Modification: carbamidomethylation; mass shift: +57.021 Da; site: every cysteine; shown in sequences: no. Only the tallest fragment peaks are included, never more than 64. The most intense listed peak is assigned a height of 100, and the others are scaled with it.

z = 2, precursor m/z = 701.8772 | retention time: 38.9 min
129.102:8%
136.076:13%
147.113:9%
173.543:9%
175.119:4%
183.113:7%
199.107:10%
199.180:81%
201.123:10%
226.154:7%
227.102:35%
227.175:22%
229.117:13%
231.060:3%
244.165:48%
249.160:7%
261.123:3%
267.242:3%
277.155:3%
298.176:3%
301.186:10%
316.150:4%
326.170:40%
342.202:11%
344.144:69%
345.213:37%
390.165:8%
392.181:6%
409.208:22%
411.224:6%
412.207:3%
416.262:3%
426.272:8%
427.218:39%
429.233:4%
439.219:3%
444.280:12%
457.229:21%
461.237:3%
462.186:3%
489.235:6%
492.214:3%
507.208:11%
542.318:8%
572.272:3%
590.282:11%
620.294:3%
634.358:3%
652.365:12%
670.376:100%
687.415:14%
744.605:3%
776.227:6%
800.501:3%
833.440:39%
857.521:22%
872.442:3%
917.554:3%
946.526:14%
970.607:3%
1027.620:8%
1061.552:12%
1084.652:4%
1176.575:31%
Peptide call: ILDDLYPEVTPK
Probability: 0.99
Modifications: none; Formula: C65H103N13O21; Calculated mass: 1401.7391 Da; Precursor error: +0.5 ppm; Matched intensity: 82%; Order not fixed by the main ion series: P7-E8
Peak labels:
y6: 670.376
a2: 199.180
internal LDD: 344.144
y2: 244.165
internal PEV: 326.170
internal PEVT: 427.218
y7: 833.440
y3: 345.213
internal PE: 227.102
y10: 1176.575
b2: 227.175
b4: 457.229
y8: 946.526
internal LD: 229.117
imm(Y): 136.076
y6-H2O: 652.365
y4: 444.280
y9: 1061.552
b3: 342.202
internal DDLY: 507.208
internal VT: 201.123
internal TP: 199.107
y1: 147.113
y4-H2O: 426.272
y1-H2O: 129.102
internal YPE: 390.165
internal LY-CO: 249.160
y2-H2O: 226.154
internal VT-H2O: 183.113
internal DLY: 392.181
internal DLYP: 489.235
a4: 429.233
internal LY: 277.155
internal YP: 261.123
internal DD: 231.060
internal VTP: 298.176
b4-H2O: 439.219

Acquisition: The enzyme used for digestion was trypsin. These spectra were measured on Orbitrap Fusion.